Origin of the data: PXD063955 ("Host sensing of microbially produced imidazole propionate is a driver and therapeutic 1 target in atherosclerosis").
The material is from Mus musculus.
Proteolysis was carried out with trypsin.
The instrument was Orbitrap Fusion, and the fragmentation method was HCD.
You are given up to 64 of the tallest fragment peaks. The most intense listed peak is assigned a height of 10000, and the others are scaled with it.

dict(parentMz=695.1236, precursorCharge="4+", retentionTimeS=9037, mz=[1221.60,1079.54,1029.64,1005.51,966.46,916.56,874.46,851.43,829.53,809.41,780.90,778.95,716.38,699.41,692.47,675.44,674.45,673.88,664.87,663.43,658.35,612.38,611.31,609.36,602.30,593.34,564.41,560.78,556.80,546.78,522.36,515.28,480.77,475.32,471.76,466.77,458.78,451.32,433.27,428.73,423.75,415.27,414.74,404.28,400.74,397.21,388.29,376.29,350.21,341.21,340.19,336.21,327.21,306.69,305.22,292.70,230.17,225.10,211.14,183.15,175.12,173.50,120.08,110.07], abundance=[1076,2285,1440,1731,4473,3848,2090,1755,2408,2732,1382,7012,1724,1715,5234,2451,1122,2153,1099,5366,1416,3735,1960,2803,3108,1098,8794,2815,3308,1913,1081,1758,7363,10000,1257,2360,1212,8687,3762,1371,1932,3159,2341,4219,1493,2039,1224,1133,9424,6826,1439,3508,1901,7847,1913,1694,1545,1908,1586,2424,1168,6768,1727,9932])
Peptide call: [+304.2071]-VAHSFNC[+57.0215]TPIEGMLSHQLK[+304.2071]
Match confidence: very strong, 99%
Runners-up: none in contention
Monoisotopic mass: 2776.4650 Da; Error: +0.1 ppm; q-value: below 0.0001; Order not fixed by the main ion series: P9-I10
Fragment assignments:
110.07  immonium H
120.08  immonium F
183.15  int PI-CO
211.14  int PI
225.10  int HS
305.22  cleaved tag
306.69  b3^2+
340.19  int PIE
341.21  b4-H2O^2+
350.21  b4^2+
376.29  a1
397.21  int PIEG
404.28  b1
414.74  b5-H2O^2+
415.27  y4^2+
423.75  b5^2+
451.32  y1
458.78  y5^2+
471.76  b6-H2O^2+
475.32  b2
480.77  b6^2+
560.78  b7^2+
564.41  y2
602.30  b8-H2O^2+
609.36  y8^2+
611.31  b8^2+
612.38  b3
664.87  y9-H2O^2+
673.88  y9^2+
675.44  y3-NH3
692.47  y3
699.41  b4
716.38  b10^2+
778.95  y11^2+
780.90  b11^2+
809.41  b12^2+
829.53  y4
916.56  y5
1029.64  y6
1221.60  b8